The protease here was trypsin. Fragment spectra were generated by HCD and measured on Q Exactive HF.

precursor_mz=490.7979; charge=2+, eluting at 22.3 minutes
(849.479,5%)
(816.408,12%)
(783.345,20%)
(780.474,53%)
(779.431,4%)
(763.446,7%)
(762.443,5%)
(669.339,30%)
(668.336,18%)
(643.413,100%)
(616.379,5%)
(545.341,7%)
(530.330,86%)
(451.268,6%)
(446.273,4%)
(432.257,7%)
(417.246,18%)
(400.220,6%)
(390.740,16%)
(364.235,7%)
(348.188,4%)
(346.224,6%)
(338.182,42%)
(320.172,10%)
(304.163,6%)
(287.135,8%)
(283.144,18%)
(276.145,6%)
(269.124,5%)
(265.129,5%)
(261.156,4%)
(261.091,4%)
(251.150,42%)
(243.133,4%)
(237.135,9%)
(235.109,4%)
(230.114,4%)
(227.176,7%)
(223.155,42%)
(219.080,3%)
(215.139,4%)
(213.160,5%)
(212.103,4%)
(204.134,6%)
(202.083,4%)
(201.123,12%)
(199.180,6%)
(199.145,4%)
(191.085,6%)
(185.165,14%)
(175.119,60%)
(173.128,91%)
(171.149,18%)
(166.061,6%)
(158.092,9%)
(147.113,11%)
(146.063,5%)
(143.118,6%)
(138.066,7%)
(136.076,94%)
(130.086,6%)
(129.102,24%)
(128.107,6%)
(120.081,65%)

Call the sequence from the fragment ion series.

Precursor m/z 490.7979 at 2+ works out to 979.581 Da neutral mass.

From a start of water plus a proton (19.018), the y ions read from the C-terminal end:
y1 175.119: +156.101 = R
y2 304.163: +129.044 = E
y3 417.246: +113.083 = L/I
y4 530.330: +113.084 = L/I
y5 643.413: +113.083 = L/I
y6 780.474: +137.061 = H
Taking the last y ion from MH+ leaves 200.11 = possibly L/I + S, or T + V (order not shown)

b series, read from the N-terminus, beginning at a proton (1.007):
b2 201.123: +200.116 = possibly L/I + S, or T + V (order not shown)
b3 338.182: +137.059 = H
b4 451.268: +113.086 = L/I

Putting the steps together: (200.116 Da)HLLLER. This is not a full sequence. Any L could be I.

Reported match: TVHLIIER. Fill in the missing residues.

200.116 = TV (calculated 200.116)
Whole peptide: calculated 979.581 Da, measured 979.581.

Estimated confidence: 99%
Annotation: 158.092 [y1-NH3], 173.128 [a2], 175.119 [y1], 199.180 [internal LI-CO], 201.123 [b2], 215.139 [internal IE-CO], 223.155 [internal HL-CO], 227.176 [internal LI], 237.135 [internal VH], 243.133 [internal IE], 251.150 [internal HL], 287.135 [y2-NH3], 304.163 [y2], 320.172 [b3-H2O], 338.182 [b3], 364.235 [internal HLI], 390.740 [y6++], 400.220 [y3-NH3], 417.246 [y3], 451.268 [b4], 530.330 [y4], 643.413 [y5], 763.446 [y6-NH3], 780.474 [y6]